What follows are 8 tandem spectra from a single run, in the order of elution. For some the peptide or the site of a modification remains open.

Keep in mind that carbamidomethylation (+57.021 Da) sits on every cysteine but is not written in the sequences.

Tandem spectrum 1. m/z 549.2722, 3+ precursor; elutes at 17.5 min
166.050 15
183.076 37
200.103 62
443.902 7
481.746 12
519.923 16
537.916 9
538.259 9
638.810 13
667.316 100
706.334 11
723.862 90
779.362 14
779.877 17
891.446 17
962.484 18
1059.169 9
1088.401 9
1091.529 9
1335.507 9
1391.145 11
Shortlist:
1. AQIGGQEAGKSEQSGAK (90%)
Fragment matches: y(7) at 706.334, y(9) at 891.446, y(10) at 962.484, y(10)++ at 481.746, y(11) at 1091.529, y(13)++ at 638.810, y(14)++ at 667.316, y(15)++ at 723.862, b(2) at 200.103, b(2)-NH3 at 183.076, b(6)-NH3 at 538.259

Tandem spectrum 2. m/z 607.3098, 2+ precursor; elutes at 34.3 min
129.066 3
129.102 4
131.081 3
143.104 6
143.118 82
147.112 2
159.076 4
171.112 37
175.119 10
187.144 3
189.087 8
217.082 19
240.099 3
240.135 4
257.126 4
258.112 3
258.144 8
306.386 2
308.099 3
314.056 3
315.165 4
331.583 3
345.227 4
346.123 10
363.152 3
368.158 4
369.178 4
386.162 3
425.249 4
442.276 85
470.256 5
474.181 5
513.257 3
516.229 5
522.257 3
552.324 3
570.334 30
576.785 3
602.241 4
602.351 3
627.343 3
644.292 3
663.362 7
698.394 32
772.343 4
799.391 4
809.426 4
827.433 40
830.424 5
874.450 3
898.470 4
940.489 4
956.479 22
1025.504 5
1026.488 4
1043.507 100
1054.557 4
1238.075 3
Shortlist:
1. AVSEEQQPGLR (99%)
Fragment matches: y(1) at 175.119, y(3) at 345.227, y(4) at 442.276, y(5) at 570.334, y(6) at 698.394, y(7) at 827.433, y(8) at 956.479, y(9) at 1043.507, y(9)++ at 522.257, b(2) at 171.112, b(3) at 258.144, b(5) at 516.229, b(6) at 644.292, b(7) at 772.343, y(4)-NH3 at 425.249, y(7)-H2O at 809.426, y(9)-H2O at 1025.504, y(9)-NH3 at 1026.488, y(9)-H2O++ at 513.257, b(3)-H2O at 240.135, b(4)-H2O at 369.178, a(2) at 143.118, SE-CO internal at 189.087, SE internal at 217.082, QQ internal at 257.126, SEE internal at 346.123, SEEQ internal at 474.181

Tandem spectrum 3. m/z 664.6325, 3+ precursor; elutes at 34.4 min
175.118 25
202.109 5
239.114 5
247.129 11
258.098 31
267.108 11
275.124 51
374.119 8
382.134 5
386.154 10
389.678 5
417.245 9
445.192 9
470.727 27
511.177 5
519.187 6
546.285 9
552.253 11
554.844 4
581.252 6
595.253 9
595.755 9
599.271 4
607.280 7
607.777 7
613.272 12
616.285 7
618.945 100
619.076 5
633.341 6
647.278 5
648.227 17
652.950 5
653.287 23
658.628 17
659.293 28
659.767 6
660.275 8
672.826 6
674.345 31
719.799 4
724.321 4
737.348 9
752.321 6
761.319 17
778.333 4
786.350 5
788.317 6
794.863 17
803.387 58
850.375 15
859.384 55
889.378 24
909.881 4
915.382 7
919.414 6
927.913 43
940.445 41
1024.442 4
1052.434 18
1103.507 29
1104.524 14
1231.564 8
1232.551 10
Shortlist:
1. HHEDEIQYHEQEIER (99%)
Fragment matches: y(1) at 175.118, y(3) at 417.245, y(4) at 546.285, y(5) at 674.345, y(6) at 803.387, y(7) at 940.445, y(7)++ at 470.727, y(8) at 1103.507, y(8)++ at 552.253, y(9) at 1231.564, y(9)++ at 616.285, y(10)++ at 672.826, y(11)++ at 737.348, y(12)++ at 794.863, y(13)++ at 859.384, y(14)++ at 927.913, y(14)+++ at 618.945, b(2) at 275.124, b(6) at 761.319, b(7) at 889.378, b(7)++ at 445.192, b(8) at 1052.434, b(9)++ at 595.253, b(12)++ at 788.317, y(9)-H2O++ at 607.280, y(9)-NH3++ at 607.777, y(13)-H2O++ at 850.375, b(3)-H2O at 386.154, a(2) at 247.129, a(8) at 1024.442, prec-H2O+++ at 658.628, HE-CO internal at 239.114, HE internal at 267.108, EDE internal at 374.119, HED internal at 382.134, HEDE internal at 511.177, b(9)++ 13C at 595.755

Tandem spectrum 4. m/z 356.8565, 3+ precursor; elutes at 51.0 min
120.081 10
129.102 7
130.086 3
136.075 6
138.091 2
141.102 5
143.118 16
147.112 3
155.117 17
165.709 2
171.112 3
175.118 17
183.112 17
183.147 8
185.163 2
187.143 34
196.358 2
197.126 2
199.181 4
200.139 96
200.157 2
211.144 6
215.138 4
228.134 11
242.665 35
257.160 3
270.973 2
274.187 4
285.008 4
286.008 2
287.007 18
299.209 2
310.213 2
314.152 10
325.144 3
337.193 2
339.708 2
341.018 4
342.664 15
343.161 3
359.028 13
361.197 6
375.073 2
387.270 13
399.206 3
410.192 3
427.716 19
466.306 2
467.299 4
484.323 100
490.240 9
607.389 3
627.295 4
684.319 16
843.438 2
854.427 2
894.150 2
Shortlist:
1. TLGLGHEWR (99%)
Fragment matches: y(1) at 175.118, y(2) at 361.197, y(3) at 490.240, y(4) at 627.295, y(4)++ at 314.152, y(5) at 684.319, y(5)++ at 342.664, y(6)++ at 399.206, y(7) at 854.427, y(7)++ at 427.716, b(2) at 215.138, b(2)-H2O at 197.126, a(2) at 187.143, GLG internal at 228.134

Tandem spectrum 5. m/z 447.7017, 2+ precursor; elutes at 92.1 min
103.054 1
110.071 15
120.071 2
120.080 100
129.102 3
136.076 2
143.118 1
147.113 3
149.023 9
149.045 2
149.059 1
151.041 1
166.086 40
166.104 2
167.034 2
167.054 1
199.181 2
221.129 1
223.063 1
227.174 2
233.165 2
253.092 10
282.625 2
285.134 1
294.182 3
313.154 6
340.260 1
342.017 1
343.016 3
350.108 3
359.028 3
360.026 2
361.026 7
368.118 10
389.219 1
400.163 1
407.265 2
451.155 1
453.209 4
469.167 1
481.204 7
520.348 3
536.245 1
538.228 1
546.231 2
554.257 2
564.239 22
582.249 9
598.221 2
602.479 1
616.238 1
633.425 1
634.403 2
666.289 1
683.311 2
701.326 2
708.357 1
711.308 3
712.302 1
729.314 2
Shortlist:
1. HDDLTFF (99%)
Fragment matches: y(1) at 166.086, y(2) at 313.154, b(2) at 253.092, b(3) at 368.118, b(4) at 481.204, b(5) at 582.249, b(6) at 729.314, b(3)-H2O at 350.108, b(5)-H2O at 564.239, b(5)-H2O++ at 282.625, b(6)-H2O at 711.308, a(4) at 453.209, a(5) at 554.257, a(6) at 701.326, H immonium at 110.071, F immonium at 120.080

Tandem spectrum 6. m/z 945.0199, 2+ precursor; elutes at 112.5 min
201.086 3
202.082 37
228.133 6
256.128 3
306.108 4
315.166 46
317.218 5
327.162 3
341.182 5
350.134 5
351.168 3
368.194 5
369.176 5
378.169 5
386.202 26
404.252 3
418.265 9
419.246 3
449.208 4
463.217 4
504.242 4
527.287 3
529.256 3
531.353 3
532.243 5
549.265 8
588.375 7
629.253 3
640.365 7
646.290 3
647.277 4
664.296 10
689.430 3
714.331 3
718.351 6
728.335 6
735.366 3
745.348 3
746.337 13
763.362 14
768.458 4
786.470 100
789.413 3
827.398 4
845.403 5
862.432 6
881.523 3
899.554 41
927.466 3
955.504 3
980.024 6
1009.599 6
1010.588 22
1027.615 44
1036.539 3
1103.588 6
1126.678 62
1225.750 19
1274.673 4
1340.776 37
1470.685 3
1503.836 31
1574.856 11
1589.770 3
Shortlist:
1. SNLAYDVVQLPTGLTGIK (50%)
2. SNIAYDVVQLPTGLTGIK (50%)
I/L variants: identical fragment masses.
Fragment matches for the first candidate: y(3) at 317.218, y(4) at 418.265, y(5) at 531.353, y(6) at 588.375, y(8) at 786.470, y(9) at 899.554, y(10) at 1027.615, y(11) at 1126.678, y(12) at 1225.750, y(13) at 1340.776, y(14) at 1503.836, b(2) at 202.082, b(3) at 315.166, b(4) at 386.202, b(5) at 549.265, b(6) at 664.296, b(7) at 763.362, b(8) at 862.432, y(8)-H2O at 768.458, y(10)-H2O at 1009.599, y(10)-NH3 at 1010.588, b(4)-H2O at 368.194, b(4)-NH3 at 369.176, b(5)-NH3 at 532.243, b(6)-H2O at 646.290, b(7)-H2O at 745.348, b(7)-NH3 at 746.337, b(8)-NH3 at 845.403, a(7) at 735.366, NL internal at 228.133, PTG internal at 256.128, AYD internal at 350.134, LAYD internal at 463.217

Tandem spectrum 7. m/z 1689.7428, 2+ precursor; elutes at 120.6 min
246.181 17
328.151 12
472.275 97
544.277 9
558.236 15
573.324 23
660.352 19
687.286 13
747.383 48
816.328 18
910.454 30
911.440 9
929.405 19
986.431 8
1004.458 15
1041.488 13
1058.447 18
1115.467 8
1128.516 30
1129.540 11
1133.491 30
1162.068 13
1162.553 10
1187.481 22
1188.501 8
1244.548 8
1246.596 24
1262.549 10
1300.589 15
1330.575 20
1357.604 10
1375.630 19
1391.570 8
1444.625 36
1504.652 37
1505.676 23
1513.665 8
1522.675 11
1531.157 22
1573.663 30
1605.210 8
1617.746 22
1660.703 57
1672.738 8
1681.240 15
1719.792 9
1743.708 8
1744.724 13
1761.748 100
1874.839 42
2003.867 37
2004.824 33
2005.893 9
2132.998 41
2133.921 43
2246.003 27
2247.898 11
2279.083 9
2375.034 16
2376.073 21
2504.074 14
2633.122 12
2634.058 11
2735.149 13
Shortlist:
1. IGFPETTEEELEEITSENSDSMYSSTPEVK (99%)
Fragment matches: y(2) at 246.181, y(4) at 472.275, y(5) at 573.324, y(6) at 660.352, y(7) at 747.383, y(8) at 910.454, y(9) at 1041.488, y(10) at 1128.516, y(12) at 1330.575, y(13) at 1444.625, y(14) at 1573.663, y(15) at 1660.703, y(16) at 1761.748, y(17) at 1874.839, y(18) at 2003.867, y(20) at 2246.003, y(21) at 2375.034, y(22) at 2504.074, y(23) at 2633.122, y(27)++ at 1531.157, b(5) at 544.277, b(9) at 1004.458, b(10) at 1133.491, b(11) at 1246.596, b(12) at 1375.630, b(13) at 1504.652, b(14) at 1617.746, y(16)-H2O at 1743.708, y(16)-NH3 at 1744.724, y(17)-NH3++ at 929.405, y(19)-NH3++ at 1058.447, y(27)-NH3++ at 1522.675, b(9)-H2O at 986.431, b(12)-H2O at 1357.604, prec-NH3++ at 1681.240, PET internal at 328.151, PETTE internal at 558.236

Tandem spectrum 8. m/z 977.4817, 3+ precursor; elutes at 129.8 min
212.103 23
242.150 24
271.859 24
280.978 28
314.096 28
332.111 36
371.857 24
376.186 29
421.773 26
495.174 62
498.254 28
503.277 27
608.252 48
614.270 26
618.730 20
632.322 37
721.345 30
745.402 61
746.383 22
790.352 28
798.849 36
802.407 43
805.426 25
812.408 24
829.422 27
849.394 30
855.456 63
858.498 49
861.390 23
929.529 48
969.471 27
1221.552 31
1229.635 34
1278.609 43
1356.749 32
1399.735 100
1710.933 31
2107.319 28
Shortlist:
1. DSEYLLQENEPNVGLDQQLLEDLQK (99%)
Fragment matches: y(4) at 503.277, y(5) at 632.322, y(6) at 745.402, y(7) at 858.498, y(10) at 1229.635, y(12) at 1399.735, y(15)++ at 855.456, b(3) at 332.111, b(4) at 495.174, b(5) at 608.252, b(6) at 721.345, b(7) at 849.394, b(3)-H2O at 314.096, PN internal at 212.103, LQ internal at 242.150

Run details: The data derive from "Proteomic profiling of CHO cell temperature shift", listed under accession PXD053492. The material is from Cricetulus griseus. The sample: strain: CHO-K1 (monoclonal antibody producing); material: cells; medium: SFM-II; treatment: temperature shift to 31 °C. Proteins were digested with trypsin. Recorded with HCD fragmentation (instrument: Orbitrap Eclipse).